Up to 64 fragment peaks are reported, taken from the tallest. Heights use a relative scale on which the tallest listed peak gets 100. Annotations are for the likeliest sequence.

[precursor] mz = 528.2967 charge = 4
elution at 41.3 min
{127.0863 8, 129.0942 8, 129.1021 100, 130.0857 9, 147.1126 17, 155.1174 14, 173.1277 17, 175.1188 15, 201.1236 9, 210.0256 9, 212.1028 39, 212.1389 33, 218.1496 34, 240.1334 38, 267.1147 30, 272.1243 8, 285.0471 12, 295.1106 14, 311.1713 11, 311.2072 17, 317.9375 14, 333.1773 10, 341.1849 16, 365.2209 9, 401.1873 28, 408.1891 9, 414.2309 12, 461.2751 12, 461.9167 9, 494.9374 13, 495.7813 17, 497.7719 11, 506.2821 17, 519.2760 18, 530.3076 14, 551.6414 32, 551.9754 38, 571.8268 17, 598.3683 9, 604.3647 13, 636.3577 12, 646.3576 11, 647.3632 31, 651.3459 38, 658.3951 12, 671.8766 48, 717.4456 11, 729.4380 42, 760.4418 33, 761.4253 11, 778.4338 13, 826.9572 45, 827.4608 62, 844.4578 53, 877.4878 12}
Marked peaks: 129.1021 -> a2; 173.1277 -> internal TV-CO; 175.1188 -> y1; 201.1236 -> internal TV; 212.1028 -> internal PN; 240.1334 -> b3-H2O; 272.1243 -> internal AEA; 311.1713 -> internal PNV; 365.2209 -> y7++; 530.3076 -> y5; 551.6414 -> y16+++; 551.9754 -> y16+++ isotope; 636.3577 -> y12++; 651.3459 -> b7-H2O; 658.3951 -> y6; 671.8766 -> y13++; 729.4380 -> y7; 778.4338 -> y15++; 826.9572 -> y16++; 827.4608 -> y16++ isotope; 844.4578 -> y8; 877.4878 -> y17++
Top hit: VGTVTPNVAEAVKN[Deamidated]AKAGQVR (confidence 0.99)
Formula: C90H156N28O30 | Monoisotopic mass: 2109.1542 Da | Precursor mass error: +1.6 ppm | Matched intensity: 56% | Bond coverage: 10 of 20 | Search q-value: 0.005 | Measured neutral mass: 2109.158 Da | Stretches of unproven order: V1-V4, N7-V8, E10-K13, A17-V20

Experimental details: The protein sample was treated with trypsin for digestion. The experiment used Q Exactive Plus as its mass spectrometer.